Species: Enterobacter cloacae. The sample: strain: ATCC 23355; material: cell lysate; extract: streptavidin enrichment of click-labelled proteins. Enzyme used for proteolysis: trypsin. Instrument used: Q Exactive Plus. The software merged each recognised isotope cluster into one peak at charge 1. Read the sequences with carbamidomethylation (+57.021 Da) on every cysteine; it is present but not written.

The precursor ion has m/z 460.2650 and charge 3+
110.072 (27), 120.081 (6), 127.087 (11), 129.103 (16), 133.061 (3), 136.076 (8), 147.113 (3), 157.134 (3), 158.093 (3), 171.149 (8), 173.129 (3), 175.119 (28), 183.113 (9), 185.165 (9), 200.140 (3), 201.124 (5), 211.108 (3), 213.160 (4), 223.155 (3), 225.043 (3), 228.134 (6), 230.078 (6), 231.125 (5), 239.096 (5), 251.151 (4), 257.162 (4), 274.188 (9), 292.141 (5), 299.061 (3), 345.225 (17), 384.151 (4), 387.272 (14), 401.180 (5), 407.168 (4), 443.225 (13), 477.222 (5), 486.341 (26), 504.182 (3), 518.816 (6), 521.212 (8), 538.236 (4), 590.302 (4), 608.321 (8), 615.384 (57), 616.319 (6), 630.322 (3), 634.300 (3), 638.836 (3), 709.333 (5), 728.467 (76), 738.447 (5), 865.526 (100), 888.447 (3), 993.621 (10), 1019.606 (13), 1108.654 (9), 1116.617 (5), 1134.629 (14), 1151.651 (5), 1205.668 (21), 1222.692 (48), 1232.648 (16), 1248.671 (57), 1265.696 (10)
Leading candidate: INDK[+43.0058]HIEVIVR (prob. 90%)
Formula: C60H103N19O18
Precursor error: +0.2 ppm
Intensity explained: 63%
Cleavages seen: 10 of 10
From protein: DNA-directed RNA polymerase subunit beta' (rpoC, A0A7H8UAG5)
Protein's organism: Enterobacter cloacae
Order not fixed by the main ion series: none
Ions assigned: 865.526 is y7, 728.467 is y6, 1248.671 is y10-NH3, 615.384 is y5, 175.119 is y1, 110.072 is immonium H, 486.341 is y4, 387.272 is y3, 1134.629 is y9-NH3, 1019.606 is y8-NH3, 1265.696 is y10, 274.188 is y2, 185.165 is int(VI-CO), 230.078 is int(ND), 518.816 is y8 2+, 228.134 is b2, 1151.651 is y9, 401.180 is int(NDK[+43.0058]), 257.162 is y2-NH3, 213.160 is int(VI), 251.151 is int(HI), 538.236 is int(NDK[+43.0058]H), 158.093 is y1-NH3, 634.300 is b5-NH3, 223.155 is int(HI-CO), 211.108 is b2-NH3, 200.140 is a2